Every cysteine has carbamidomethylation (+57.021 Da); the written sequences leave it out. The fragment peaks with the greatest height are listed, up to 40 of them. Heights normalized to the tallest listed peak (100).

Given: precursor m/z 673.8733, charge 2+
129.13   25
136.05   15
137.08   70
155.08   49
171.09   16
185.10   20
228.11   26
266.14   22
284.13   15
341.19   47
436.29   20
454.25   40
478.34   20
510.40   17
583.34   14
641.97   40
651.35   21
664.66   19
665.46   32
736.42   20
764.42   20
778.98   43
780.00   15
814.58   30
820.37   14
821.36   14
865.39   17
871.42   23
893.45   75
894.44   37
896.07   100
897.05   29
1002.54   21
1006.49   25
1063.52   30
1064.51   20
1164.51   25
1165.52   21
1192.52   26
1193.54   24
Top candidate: LR[+10.0083]QENIELGEK[+8.0142]
Posterior probability: 99%
Mods: a heavy SILAC label on R2 and a heavy SILAC label on K11
Calculated monoisotopic mass: 1345.7320 Da
Share of listed intensity explained: 51%
Bond coverage: 6 of 10
Species: Homo sapiens
Precursor neutral mass: 1345.732 Da
Annotation: 137.08 (y1-H2O); 155.08 (y1); 266.14 (y2-H2O); 284.13 (y2); 341.19 (y3); 436.29 (y4-H2O); 454.25 (y4); 583.34 (y5); 651.35 (b5); 664.66 (parent-H2O^2+); 736.42 (a6); 764.42 (b6); 893.45 (b7); 894.44 (b7 M+1); 1006.49 (b8); 1063.52 (b9); 1064.51 (b9 M+1); 1192.52 (b10); 1193.54 (b10 M+1)

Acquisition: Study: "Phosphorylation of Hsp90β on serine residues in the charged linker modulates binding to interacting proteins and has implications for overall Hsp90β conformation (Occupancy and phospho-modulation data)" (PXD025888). Material from Homo sapiens was analysed. Spectrometer: Orbitrap Fusion. Fragment m/z values are accurate only to about 0.5.